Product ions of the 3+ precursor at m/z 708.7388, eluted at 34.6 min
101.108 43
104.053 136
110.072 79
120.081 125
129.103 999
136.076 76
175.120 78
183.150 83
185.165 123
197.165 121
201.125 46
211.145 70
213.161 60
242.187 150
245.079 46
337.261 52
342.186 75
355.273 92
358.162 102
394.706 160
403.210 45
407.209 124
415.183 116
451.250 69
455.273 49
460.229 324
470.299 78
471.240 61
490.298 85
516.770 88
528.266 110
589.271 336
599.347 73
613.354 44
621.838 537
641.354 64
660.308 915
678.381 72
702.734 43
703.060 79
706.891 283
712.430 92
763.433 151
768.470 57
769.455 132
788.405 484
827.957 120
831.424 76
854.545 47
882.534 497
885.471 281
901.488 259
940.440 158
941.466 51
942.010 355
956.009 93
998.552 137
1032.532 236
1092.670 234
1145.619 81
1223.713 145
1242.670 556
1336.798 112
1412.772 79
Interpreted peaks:
  175.120 y1
  403.210 y5
  460.229 y6
  589.271 y7
  660.308 y8
  788.405 y9
  394.706 y9++
  901.488 y10
  451.250 y10++
  1032.532 y11
  516.770 y11++
  1145.619 y12
  1242.670 y13
  621.838 y13++
  678.381 y14++
  1412.772 y15
  706.891 y15++
  763.433 y16++
  827.957 y17++
  885.471 y18++
  942.010 y19++
  998.552 y20++
  242.187 b2
  355.273 b3
  470.299 b4
  599.347 b5
  712.430 b6
  769.455 b7
  882.534 b8
  490.298 b9++
  1092.670 b10
  1223.713 b11
  1336.798 b12
  768.470 b14++
  337.261 b3-H2O
  101.108 a1
  854.545 a8
  702.734 prec-H2O+++
  703.060 prec-NH3+++
  183.150 int. LP-CO
  211.145 int. LP
  245.079 int. DE
  342.186 int. PIM
  358.162 int. IDE
  415.183 int. DEIG
  455.273 int. LPIM
  104.053 imm(M)
Sequence: KLIDEIGLPIMLKAEGGGGGR (prob. 99%)
Mods: none; Formula: C93H162N26O28S; Calculated monoisotopic mass: 2123.1773 Da; Precursor error: +8.1 ppm; Backbone bonds with an ion: 17 of 20; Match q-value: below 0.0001; Neutral mass: 2123.195 Da; Residues whose order the peaks leave open: none

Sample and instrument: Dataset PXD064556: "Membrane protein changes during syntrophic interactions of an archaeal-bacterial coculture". Species listed for the study: Nitratidesulfovibrio vulgaris str. Hildenborough and Methanococcus maripaludis S2. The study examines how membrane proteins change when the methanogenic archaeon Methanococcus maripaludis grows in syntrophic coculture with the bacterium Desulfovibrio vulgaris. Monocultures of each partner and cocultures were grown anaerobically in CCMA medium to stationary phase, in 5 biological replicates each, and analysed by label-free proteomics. Sample conditions: material: whole cells; medium: CCMA medium, anaerobic, 37 °C; time: stationary phase. Enzyme: trypsin. Peptides were fragmented with HCD and the spectra were recorded on Orbitrap Exploris 480.